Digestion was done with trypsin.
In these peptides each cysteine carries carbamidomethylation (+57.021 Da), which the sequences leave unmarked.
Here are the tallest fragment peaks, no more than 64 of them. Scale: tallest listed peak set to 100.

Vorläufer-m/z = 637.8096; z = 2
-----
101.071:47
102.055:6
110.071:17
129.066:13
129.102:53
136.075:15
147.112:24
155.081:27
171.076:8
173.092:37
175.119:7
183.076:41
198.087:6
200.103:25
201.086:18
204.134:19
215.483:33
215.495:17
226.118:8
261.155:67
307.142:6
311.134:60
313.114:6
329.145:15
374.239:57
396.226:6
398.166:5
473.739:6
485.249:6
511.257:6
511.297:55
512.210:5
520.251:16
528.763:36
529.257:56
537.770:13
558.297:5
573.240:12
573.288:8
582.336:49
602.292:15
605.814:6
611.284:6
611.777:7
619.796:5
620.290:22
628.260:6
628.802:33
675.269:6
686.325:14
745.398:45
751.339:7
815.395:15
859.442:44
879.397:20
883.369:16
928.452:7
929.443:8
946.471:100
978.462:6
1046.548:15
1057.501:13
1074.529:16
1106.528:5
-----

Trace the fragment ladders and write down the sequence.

Precursor neutral mass is 1273.605 Da (m/z 637.8096, charge state 2+).

Stepping through the y ions from the C-terminus, beginning from water plus a proton (19.018):
y1 147.112: +128.094 = K
y2 204.134: +57.022 = G
y3 261.155: +57.021 = G
y4 374.239: +113.084 = L/I
y5 511.297: +137.058 = H
y6 582.336: +71.039 = A
y7 745.398: +163.062 = Y
y8 859.442: +114.044 = N
y9 946.471: +87.029 = S
y10 1074.529: +128.058 = Q
Remaining mass between the last y ion and MH+: 200.08 = a gap consistent with A + E

With a proton (1.007) as the starting point, the b ladder from the N-terminus reads:
b2 201.086: +200.079 = a gap consistent with A + E
b3 329.145: +128.059 = Q

From these steps alone: {200.079}QSNYAHLGGK. Read L as L or I.

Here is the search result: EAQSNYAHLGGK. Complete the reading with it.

EA accounts for the 200.079 gap (calc. 200.080).
The peptide's calculated mass is 1273.605 Da.

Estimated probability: 99%
Ions assigned:
101.071 → imm Q
102.055 → a1
110.071 → imm H
129.102 → y1-H2O
136.075 → imm Y
147.112 → y1
173.092 → a2
183.076 → b2-H2O
200.103 → internal AQ
201.086 → b2
204.134 → y2
261.155 → y3
311.134 → b3-H2O
329.145 → b3
374.239 → y4
398.166 → b4-H2O
473.739 → y9²⁺
485.249 → internal YAHL
511.297 → y5
512.210 → b5-H2O
528.763 → y10-H2O²⁺
529.257 → y10-NH3²⁺
537.770 → y10²⁺
573.288 → y11²⁺
582.336 → y6
628.802 → prec-H2O²⁺
675.269 → b6-H2O
745.398 → y7
859.442 → y8
883.369 → b8-H2O
929.443 → y9-NH3
946.471 → y9
1057.501 → y10-NH3
1074.529 → y10